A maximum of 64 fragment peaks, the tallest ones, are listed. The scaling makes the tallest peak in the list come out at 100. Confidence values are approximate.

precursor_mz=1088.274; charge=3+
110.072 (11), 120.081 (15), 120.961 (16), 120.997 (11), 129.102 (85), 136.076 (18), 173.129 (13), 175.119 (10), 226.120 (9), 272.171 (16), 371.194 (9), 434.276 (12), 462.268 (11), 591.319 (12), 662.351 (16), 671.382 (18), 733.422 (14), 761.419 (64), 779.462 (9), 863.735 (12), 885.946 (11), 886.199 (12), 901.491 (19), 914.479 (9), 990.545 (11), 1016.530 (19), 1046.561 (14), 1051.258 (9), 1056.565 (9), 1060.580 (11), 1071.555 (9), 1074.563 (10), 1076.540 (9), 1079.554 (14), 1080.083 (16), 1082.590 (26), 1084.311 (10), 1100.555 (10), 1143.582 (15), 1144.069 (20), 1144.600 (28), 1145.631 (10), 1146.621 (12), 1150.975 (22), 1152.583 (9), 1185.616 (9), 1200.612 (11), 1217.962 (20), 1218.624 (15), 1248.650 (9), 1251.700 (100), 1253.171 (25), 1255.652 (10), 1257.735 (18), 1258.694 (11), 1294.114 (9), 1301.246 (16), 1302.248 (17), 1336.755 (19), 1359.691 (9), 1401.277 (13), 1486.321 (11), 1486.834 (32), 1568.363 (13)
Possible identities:
* KYGLEAVPLTVLYLEGMKLKDMVGGITAPR, 0.90
Modified residues: none | Calculated mass: 3261.7869 Da | Intensity explained: 47% | Precursor neutral mass: 3261.800 Da | Order not fixed by the main ion series: K1-Y2, G3-L4, P8-L9, T10-V11, L12-L19, M22-V23, G24-A28
Annotation:
110.072 11 unassigned
120.081 15 unassigned
120.961 16 unassigned
120.997 11 unassigned
129.102 85 unassigned
136.076 18 imm(Y)
173.129 13 unassigned
175.119 10 y1
226.120 9 unassigned
272.171 16 y2
371.194 9 internal GLEA
434.276 12 a4
462.268 11 b4
591.319 12 b5
662.351 16 b6
671.382 18 y7
733.422 14 a7
761.419 64 b7
779.462 9 unassigned
863.735 12 unassigned
885.946 11 unassigned
886.199 12 unassigned
901.491 19 y9
914.479 9 unassigned
990.545 11 unassigned
1016.530 19 y10
1046.561 14 y19++
1051.258 9 unassigned
1056.565 9 unassigned
1060.580 11 unassigned
1071.555 9 unassigned
1074.563 10 unassigned
1076.540 9 unassigned
1079.554 14 unassigned
1080.083 16 unassigned
1082.590 26 precursor-NH3+++
1084.311 10 unassigned
1100.555 10 unassigned
1143.582 15 unassigned
1144.069 20 unassigned
1144.600 28 y11
1145.631 10 unassigned
1146.621 12 y21++
1150.975 22 unassigned
1152.583 9 unassigned
1185.616 9 unassigned
1200.612 11 unassigned
1217.962 20 unassigned
1218.624 15 unassigned
1248.650 9 unassigned
1251.700 100 y23++
1253.171 25 unassigned
1255.652 10 unassigned
1257.735 18 unassigned
1258.694 11 unassigned
1294.114 9 unassigned
1301.246 16 y24++
1302.248 17 unassigned
1336.755 19 y25++
1359.691 9 unassigned
1401.277 13 y26++
1486.321 11 y28++
1486.834 32 y28++ isotope
1568.363 13 unassigned

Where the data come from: Species sampled: Akkermansia muciniphila ATCC BAA-835. Sample details: strain: MucT (ATCC BAA-835); material: cells; medium: basal medium; treatment: vehicle control; time: 12 h. The digestion used trypsin. Spectra from Orbitrap Exploris 480, fragmentation method HCD.